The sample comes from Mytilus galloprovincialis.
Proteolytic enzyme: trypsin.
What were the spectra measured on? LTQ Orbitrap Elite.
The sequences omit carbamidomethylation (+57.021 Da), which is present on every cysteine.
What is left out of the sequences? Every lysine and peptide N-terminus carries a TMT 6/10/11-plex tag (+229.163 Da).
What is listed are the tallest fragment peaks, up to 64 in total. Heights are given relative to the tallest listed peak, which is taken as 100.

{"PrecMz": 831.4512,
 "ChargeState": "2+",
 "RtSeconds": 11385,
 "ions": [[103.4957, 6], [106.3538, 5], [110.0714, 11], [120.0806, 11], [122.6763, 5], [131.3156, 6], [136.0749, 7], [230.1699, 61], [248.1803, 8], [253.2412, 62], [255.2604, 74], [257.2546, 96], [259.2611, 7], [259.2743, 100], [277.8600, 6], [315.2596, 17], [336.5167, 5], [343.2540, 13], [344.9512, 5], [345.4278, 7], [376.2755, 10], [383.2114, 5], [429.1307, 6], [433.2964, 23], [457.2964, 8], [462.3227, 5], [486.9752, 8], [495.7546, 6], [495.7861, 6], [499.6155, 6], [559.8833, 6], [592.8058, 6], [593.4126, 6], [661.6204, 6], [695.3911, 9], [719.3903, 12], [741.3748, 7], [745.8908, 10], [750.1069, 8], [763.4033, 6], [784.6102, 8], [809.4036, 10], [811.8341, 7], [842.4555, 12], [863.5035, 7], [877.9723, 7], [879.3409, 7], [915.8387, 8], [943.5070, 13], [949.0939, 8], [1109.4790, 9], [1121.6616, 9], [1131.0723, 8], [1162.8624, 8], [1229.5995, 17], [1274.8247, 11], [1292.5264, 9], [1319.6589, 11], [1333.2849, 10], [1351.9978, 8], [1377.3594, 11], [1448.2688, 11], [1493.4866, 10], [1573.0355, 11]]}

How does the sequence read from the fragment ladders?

Precursor: m/z 831.4512; charge: 2+; neutral mass: 1660.888 Da.

Reading the y ions from the C-terminus, with water plus a proton (19.018) as the start:
y1 376.2755: +357.2577 = K(+229.16)
y2 433.2964: +57.0209 = G
y4 695.3911: +262.0947 = maybe D + F, or M + M; order not shown
y5 842.4555: +147.0644 = F
y6 943.5070: +101.0515 = T
Delta mass, final y ion to intact peptide (MH+): 718.39 = unidentified residues

b-ion series, N-terminus onward, starting at 1.007 (a proton):
b1 343.2540: +342.2467 = L/I with the terminal +229.16
b2 457.2964: +114.0424 = N
b4 719.3903: +262.0939 = maybe D + F, or M + M; order not shown
b? 1229.5995: +510.2092 = unidentified residues
End of the b ladder to MH+ - H2O: 414.29 = maybe G + K(+229.16); order not shown

These steps get as far as LN[gap 262.0939]TF[gap 262.0947]GK, leaving the gaps open. Read L as L or I.

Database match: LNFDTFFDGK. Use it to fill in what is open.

Gap 262.0939 -> FD (262.095)
Gap 262.0947 -> FD (262.095)
Calculated mass 1660.887 Da; observed 1660.888 Da.

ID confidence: very strong
Peak assignments: 376.2755: y_1, 433.2964: y_2, 695.3911: y_4, 842.4555: y_5, 943.5070: y_6, 343.2540: b_1, 457.2964: b_2, 719.3903: b_4, 1229.5995: b_8, 315.2596: a_1, 120.0806: immonium F, 230.1699: tag ion